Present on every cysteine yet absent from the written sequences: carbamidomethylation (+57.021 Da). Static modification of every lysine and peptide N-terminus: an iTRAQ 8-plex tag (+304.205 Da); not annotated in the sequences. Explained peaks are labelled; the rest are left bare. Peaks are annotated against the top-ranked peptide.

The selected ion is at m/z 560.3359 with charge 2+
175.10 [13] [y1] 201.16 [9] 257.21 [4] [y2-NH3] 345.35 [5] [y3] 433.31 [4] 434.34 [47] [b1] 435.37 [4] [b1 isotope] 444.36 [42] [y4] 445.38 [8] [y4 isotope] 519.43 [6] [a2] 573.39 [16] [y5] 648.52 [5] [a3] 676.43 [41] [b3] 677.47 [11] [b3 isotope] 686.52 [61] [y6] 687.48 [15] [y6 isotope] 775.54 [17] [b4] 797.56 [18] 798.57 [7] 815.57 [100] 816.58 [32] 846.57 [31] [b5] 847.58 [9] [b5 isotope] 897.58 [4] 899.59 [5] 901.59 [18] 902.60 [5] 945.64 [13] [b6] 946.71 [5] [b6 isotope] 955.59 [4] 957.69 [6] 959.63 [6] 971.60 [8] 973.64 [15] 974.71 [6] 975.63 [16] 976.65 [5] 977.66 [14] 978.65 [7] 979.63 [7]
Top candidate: ELEVAVR
Estimated probability: 99%
Mass error: -2.7 ppm; Explained intensity: 54%; Bond coverage: 6 of 6; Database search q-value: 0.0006; From protein: Plasma alpha-L-fucosidase (Fuca2, Q6AYS4); Protein positions: 156-162; Observed mass: 1118.657 Da

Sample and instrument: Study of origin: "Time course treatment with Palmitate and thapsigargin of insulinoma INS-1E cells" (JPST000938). The sample was sourced from Rattus rattus. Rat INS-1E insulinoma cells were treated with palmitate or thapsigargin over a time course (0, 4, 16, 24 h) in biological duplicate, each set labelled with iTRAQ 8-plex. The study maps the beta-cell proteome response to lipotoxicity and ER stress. Recorded for this sample: material: INS-1E insulinoma cells; strain: INS-1E. Digestion of the proteins employed trypsin. The instrument in this experiment was LTQ Orbitrap Velos; ions were fragmented by CID. Fragment masses are of low resolution, good to about 0.5 m/z.